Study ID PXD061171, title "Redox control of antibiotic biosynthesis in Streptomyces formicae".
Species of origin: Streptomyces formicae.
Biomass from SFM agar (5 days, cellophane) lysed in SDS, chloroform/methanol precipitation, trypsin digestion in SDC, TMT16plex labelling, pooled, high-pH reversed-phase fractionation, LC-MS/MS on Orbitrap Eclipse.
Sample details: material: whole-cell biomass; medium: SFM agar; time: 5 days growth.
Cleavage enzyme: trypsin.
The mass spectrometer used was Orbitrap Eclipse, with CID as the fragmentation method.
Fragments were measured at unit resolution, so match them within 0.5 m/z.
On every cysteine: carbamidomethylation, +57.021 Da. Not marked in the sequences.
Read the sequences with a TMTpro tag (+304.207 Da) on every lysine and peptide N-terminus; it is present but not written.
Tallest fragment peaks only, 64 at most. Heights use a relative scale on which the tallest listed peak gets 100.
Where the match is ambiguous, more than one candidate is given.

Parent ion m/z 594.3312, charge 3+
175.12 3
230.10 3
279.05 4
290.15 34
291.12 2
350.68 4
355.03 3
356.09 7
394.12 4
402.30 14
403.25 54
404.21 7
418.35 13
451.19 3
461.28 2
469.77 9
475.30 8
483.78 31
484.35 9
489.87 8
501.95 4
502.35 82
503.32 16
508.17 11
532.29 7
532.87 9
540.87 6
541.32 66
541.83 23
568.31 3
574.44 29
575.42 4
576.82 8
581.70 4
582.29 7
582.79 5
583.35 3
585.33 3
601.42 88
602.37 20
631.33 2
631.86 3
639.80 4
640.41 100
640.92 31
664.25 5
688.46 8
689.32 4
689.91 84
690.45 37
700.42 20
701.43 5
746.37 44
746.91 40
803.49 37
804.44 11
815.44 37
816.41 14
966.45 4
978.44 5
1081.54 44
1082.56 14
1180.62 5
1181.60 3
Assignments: 175.12 y1 +R, 290.15 y2 +D, 403.25 y3 +L, 502.35 y4 +V, 601.42 y5 +V, 700.42 y6 +V, 350.68 y6++, 815.44 y7 +D, 978.44 y8 +Y, 489.87 y8++, 418.35 b1 +I, 475.30 b2 +G, 574.44 b3 +V, 688.46 b4 +N, 803.49 b5 +D, 402.30 b5++, 966.45 b6 +Y, 483.78 b6++, 1081.54 b7 +D, 541.32 b7++, 1180.62 b8 +V, 640.41 b9++ +V, 689.91 b10++ +V, 746.37 b11++ +L, 532.29 b7-H2O++, 631.33 b9-H2O++, 404.21 y3 13C, 503.32 y4 13C, 575.42 b3 13C, 602.37 y5 13C, 689.32 b4 13C, 701.43 y6 13C, 804.44 b5 13C, 816.41 y7 13C, 1082.56 b7 13C, 1181.60 b8 13C
Top hit: IGVNDYDVVVLDR - 0.99
Modified residues: only the fixed ones | Elemental formula: C73[13C]7H130N18[15N]2O25 | Monoisotopic mass: 1779.9692 Da | Explained intensity: 79% | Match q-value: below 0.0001 | Residues whose order the peaks leave open: none